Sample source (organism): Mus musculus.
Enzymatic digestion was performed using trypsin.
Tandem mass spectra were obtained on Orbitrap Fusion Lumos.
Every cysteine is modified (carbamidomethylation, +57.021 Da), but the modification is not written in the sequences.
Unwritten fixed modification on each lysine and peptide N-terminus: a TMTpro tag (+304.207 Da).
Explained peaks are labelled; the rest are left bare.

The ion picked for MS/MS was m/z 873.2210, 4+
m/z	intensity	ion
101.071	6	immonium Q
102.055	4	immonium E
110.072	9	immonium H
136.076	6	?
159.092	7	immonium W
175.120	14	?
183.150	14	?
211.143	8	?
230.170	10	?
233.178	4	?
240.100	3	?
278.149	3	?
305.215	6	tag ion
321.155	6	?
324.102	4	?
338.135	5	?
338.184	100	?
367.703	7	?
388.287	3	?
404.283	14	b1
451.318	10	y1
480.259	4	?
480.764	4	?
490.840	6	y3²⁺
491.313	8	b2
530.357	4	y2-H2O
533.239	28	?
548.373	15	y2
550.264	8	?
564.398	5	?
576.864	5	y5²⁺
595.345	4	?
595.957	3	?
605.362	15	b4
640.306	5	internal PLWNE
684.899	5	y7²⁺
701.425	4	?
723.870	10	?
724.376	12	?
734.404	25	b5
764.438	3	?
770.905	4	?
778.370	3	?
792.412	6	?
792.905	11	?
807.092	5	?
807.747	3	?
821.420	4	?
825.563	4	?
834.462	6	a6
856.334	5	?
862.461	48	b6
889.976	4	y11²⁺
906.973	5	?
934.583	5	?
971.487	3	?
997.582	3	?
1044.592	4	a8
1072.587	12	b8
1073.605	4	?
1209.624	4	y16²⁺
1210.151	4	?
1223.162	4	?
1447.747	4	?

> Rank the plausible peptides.
VSGGEQPIPLWNEHDGTTDGDKPK - secure, 99%

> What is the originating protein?
Bridge-like lipid transfer protein family member 1 (Bltp1, A2AAE1), residues 3128 to 3151.

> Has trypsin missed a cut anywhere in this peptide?
Missed cleavages: none.

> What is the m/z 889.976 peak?
That's y11²⁺ at m/z 889.976, in other words the last 11 residues (HDGTTDGDKPK), charge 2+.